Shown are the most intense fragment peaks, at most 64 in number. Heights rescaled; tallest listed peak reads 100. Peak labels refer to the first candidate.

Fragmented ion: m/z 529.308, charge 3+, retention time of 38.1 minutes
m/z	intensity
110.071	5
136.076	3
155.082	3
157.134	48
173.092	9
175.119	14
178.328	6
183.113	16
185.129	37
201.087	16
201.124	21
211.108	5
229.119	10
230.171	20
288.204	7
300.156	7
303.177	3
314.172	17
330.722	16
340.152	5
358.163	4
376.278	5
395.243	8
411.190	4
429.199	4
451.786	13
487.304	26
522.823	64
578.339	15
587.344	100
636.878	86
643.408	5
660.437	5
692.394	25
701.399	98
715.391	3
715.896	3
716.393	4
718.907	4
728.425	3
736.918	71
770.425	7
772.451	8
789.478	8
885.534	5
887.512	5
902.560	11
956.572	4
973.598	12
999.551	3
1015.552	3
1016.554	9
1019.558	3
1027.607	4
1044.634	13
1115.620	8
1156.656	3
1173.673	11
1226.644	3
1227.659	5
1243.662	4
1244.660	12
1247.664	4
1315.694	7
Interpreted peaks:
y1 175.119
y2 303.177
y3 660.437
y3++ 330.722
y4 789.478
y4++ 395.243
y5 902.560
y5++ 451.786
y6 973.598
y6++ 487.304
y7 1044.634
y7++ 522.823
y8 1173.673
y8++ 587.344
y9++ 636.878
y10++ 701.399
y11++ 736.918
b2 185.129
b3 314.172
y3-NH3 643.408
y4-NH3 772.451
y5-NH3 885.534
y6-NH3 956.572
y7-NH3 1027.607
y8-NH3 1156.656
y8-H2O++ 578.339
y10-H2O++ 692.394
a2 157.134
AE-CO internal 173.092
AE internal 201.087
EV-CO internal 201.124
EV-H2O internal 211.108
EV internal 229.119
AEV internal 300.156
EVE-H2O internal 340.152
EVE internal 358.163
AEVE internal 429.199
cleaved tag 230.171
First choice: LAEVEAALEK[TMT6plex]QR
Confidence: 0.99
Runners-up: none
Modifications: a TMT 6/10/11-plex tag on K10 | Elemental formula: C66[13C]4H121N18[15N]O22 | Intensity explained: 86% | Cleavages seen: 11 of 11 | Protein match: Plectin (PLEC, Q15149) | Residues: 1499-1510 | Species: Homo sapiens

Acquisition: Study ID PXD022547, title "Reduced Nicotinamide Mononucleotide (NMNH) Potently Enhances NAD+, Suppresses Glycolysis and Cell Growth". The biological source of the sample is Homo sapiens. The sample: material: cultured cells. The proteins had been digested by trypsin. Tandem mass spectra were obtained on Orbitrap Fusion Lumos by means of HCD fragmentation.